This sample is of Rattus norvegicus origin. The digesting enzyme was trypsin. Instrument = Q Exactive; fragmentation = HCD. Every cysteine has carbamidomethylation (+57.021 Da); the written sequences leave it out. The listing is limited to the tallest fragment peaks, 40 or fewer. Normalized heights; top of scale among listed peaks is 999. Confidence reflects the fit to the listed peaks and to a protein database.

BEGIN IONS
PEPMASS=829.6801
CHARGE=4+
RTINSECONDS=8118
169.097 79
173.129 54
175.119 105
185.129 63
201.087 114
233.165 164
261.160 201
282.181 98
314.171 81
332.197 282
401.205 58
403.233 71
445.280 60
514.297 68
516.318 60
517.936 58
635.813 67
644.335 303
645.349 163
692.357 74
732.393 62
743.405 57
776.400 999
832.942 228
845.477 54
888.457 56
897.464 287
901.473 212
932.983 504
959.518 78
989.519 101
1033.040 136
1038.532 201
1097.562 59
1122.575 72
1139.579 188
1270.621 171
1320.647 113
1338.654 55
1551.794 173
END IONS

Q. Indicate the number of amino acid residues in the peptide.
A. Peptide length = 31 residues.

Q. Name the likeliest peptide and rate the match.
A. {"LFALAESLGGYESLAELPAIMTHASVPEKDR": "firm"}

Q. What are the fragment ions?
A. y1 = 175.12, y5 = 644.34, y6 = 743.41, y8 = 901.47, y9 = 1038.53, y10 = 1139.58, y11 = 1270.62, y11^2 = 635.81, y12^2 = 692.36, y14 = 1551.79, y14^2 = 776.40, y14^3 = 517.94, y15^2 = 832.94, y16^2 = 897.46, y17^2 = 932.98, y18^2 = 989.52, y19^2 = 1033.04, y20^2 = 1097.56, b2 = 261.16, b3 = 332.20, b4 = 445.28, b5 = 516.32, b7 = 732.39, b8 = 845.48, b10 = 959.52, b11 = 1122.58, b13 = 1338.65, y16-H2O^2 = 888.46, b13-H2O = 1320.65, a2 = 233.17, int(PA) = 169.10, int(AL) = 185.13, int(AE) = 201.09, int(LPA) = 282.18, int(LAE) = 314.17, int(LAES) = 401.21, int(FALA) = 403.23